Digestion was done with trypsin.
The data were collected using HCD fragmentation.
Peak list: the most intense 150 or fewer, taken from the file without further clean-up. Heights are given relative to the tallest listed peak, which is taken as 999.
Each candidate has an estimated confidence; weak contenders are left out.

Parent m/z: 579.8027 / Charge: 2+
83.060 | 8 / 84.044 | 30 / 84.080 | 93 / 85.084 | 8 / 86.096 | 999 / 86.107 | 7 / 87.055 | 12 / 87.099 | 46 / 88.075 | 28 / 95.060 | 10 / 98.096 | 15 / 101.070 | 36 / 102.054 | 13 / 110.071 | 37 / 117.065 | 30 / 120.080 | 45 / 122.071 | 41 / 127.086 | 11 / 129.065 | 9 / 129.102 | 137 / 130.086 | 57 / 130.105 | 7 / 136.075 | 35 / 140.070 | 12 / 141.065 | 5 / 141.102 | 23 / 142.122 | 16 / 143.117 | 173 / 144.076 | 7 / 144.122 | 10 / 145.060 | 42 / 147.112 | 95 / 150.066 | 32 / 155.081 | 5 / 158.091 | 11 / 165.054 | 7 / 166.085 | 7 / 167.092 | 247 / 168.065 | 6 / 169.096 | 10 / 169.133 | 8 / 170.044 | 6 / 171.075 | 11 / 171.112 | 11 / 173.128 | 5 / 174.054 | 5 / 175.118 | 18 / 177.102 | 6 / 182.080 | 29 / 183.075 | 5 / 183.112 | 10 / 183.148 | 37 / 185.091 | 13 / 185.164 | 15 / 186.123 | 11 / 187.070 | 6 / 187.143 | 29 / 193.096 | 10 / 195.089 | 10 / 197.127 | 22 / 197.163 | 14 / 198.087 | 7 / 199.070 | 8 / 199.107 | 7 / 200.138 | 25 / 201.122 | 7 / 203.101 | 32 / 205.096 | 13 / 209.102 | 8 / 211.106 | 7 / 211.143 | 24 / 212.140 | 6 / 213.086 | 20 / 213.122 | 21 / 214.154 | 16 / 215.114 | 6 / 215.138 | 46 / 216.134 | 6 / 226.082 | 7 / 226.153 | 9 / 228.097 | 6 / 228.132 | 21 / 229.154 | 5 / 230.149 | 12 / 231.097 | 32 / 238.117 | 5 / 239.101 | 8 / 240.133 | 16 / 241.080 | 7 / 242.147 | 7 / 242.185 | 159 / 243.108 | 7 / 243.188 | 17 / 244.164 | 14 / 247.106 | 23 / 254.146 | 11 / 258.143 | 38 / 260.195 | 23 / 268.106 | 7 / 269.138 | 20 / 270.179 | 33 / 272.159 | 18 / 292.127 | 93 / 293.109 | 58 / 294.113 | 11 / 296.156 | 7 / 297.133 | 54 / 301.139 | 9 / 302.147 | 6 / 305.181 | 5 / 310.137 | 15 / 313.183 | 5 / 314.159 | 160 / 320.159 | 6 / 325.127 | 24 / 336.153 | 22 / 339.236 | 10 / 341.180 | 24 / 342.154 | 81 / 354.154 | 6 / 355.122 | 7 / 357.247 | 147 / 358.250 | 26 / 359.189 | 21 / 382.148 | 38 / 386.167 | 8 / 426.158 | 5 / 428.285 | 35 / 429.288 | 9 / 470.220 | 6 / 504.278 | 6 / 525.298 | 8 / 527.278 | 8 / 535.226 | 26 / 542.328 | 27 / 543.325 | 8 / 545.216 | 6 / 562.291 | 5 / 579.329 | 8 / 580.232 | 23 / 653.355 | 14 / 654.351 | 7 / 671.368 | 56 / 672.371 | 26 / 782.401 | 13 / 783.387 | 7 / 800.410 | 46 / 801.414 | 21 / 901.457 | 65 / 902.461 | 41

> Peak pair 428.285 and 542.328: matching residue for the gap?
Delta = 114.043; match: asparagine (N) (residue mass 114.043).

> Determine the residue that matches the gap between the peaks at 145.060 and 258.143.
The step is 113.083; leucine or isoleucine (L/I) has residue mass 113.084 and matches it.

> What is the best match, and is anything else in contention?
SGITEENAPLK (confidence 0.99)

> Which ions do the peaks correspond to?
84.04 immonium E-H2O, 84.08 immonium K-NH3, 85.08 immonium K-NH3 M+1, 86.10 immonium L/I, 87.06 immonium N, 87.10 immonium L/I M+1, 102.05 immonium E, 117.07 a2+, 129.10 y1-H2O+, 130.09 y1-NH3+, 130.11 y1-H2O+ M+1, 141.10 int AP-CO, 143.12 int GI-CO, 144.12 int GI-CO M+1, 145.06 b2+, 147.11 y1+, 169.10 int AP, 171.11 int GI, 183.15 int PL-CO, 187.14 int IT-CO, 197.13 int IT-H2O, 203.10 int TE-CO, 211.14 int PL, 213.09 int TE-H2O, 215.14 int IT, 230.15 a3+, 231.10 int TE, 240.13 b3-H2O+, 242.19 y2-H2O+, 243.19 y2-H2O+ M+1, 258.14 b3+, 260.20 y2+, 272.16 int GIT, 339.24 y3-H2O+, 341.18 b4-H2O+, 357.25 y3+, 358.25 y3+ M+1, 359.19 b4+, 428.29 y4+, 429.29 y4+ M+1, 470.22 b5-H2O+, 525.30 y5-NH3+, 527.28 y10-H2O++, 542.33 y5+, 653.36 y6-H2O+, 671.37 y6+, 672.37 y6+ M+1, 782.40 y7-H2O+, 783.39 y7-NH3+, 800.41 y7+, 801.41 y7+ M+1, 901.46 y8+, 902.46 y8+ M+1

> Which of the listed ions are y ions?
y1, y2, y3, y4, y5, y6, y7 and y8.

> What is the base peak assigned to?
Peak at m/z 86.096, assigned immonium L/I: the immonium ion of leucine or isoleucine.